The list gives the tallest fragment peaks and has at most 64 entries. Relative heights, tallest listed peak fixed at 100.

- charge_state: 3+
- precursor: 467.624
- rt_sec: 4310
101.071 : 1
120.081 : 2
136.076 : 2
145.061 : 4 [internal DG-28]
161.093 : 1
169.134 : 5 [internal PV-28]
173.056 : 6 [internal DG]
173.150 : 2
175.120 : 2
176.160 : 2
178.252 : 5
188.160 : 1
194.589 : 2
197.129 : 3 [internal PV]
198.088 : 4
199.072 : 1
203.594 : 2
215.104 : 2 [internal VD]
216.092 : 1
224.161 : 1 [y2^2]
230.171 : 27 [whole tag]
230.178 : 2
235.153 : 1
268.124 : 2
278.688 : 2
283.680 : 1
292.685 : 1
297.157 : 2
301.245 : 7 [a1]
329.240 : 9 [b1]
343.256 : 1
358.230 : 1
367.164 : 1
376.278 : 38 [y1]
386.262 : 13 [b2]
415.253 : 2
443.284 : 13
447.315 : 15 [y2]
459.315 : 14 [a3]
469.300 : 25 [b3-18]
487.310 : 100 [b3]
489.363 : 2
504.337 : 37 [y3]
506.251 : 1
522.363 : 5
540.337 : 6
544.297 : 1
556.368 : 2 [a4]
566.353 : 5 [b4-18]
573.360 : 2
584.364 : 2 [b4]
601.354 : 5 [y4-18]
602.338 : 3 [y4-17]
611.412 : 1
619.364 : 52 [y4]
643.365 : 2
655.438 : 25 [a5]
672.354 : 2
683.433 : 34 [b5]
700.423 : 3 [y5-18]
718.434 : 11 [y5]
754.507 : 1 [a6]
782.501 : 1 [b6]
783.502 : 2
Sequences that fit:
1) [+229.1629]-VGTPVVDGAK[+229.1629], almost certain
Modifications: a TMT 6/10/11-plex tag on the N-terminus and a TMT 6/10/11-plex tag on K10; Chemical formula: C57[13C]8H111N13[15N]2O18; Matched intensity: 85%; Neutral mass: 1399.850 Da; Order taken from the database: none

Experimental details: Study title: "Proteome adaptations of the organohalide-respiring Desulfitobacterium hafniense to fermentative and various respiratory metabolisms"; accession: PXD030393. The sample was prepared from Desulfitobacterium hafniense DCB-2. Conditions of this sample: strain: DCB-2; material: cells; extract: OFF-Gel peptide fraction; fraction: 06. enzyme=trypsin. Measured on Orbitrap Fusion Lumos (HCD).